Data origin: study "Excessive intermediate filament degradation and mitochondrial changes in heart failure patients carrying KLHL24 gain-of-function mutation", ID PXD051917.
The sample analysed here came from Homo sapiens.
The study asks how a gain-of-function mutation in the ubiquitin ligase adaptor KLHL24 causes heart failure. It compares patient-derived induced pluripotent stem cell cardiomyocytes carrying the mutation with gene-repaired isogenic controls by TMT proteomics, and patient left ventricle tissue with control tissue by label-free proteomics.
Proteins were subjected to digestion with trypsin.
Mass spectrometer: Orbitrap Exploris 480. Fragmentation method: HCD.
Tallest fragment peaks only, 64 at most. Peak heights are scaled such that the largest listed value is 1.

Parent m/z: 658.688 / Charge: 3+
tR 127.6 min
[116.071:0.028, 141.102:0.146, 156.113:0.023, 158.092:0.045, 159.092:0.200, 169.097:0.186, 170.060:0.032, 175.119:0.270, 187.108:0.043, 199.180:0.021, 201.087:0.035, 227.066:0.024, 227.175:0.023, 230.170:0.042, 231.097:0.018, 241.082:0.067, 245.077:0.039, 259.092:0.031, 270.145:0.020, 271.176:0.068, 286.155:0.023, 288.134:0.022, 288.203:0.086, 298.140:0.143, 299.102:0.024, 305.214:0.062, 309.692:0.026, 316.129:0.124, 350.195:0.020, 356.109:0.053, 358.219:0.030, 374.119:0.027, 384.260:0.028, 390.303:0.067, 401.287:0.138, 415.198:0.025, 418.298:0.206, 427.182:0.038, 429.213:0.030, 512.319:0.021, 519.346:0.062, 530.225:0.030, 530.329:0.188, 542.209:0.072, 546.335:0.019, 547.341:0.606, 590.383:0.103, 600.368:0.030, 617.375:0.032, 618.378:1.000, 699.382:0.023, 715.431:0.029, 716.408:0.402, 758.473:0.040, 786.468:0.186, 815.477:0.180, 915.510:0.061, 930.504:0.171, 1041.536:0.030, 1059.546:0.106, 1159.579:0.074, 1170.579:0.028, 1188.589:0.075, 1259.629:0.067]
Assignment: (+304.21)-LEAPAEEDVWEILR, probability 0.99
Molecular formula: C83[13C]7H141N19[15N]2O28 | Matched intensity: 95% | Bonds covered: 13 of 13 | Taxon: Homo sapiens
Matched peaks: int. AP-CO at 141.102; y1-NH3 at 158.092; immonium W at 159.092; int. AP at 169.097; y1 at 175.119; int. IL-CO at 199.180; int. EA at 201.087; int. ED-H2O at 227.066; int. IL at 227.175; int. EE-CO at 231.097; int. EE-H2O at 241.082; int. ED at 245.077; int. EE at 259.092; y2-NH3 at 271.176; int. VW at 286.155; int. WE-CO at 288.134; y2 at 288.203; int. EAP at 298.140; intact tag at 305.214; int. WE at 316.129; y5-NH3++ at 350.195; int. EED-H2O at 356.109; int. EED at 374.119; y3-NH3 at 384.260; a1 at 390.303; y3 at 401.287; int. VWE at 415.198; b1 at 418.298; int. PAEE at 427.182; int. WEI at 429.213; y4-H2O at 512.319; a2 at 519.346; int. EDVW at 530.225; y4 at 530.329; int. PAEED at 542.209; b2 at 547.341; a3 at 590.383; b3-H2O at 600.368; b3 at 618.378; y5-NH3 at 699.382; b4 at 715.431; y5 at 716.408; a5 at 758.473; b5 at 786.468; y6 at 815.477; b6 at 915.510; y7 at 930.504; y8-H2O at 1041.536; y8 at 1059.546; b8 at 1159.579; y9-H2O at 1170.579; y9 at 1188.589; y10 at 1259.629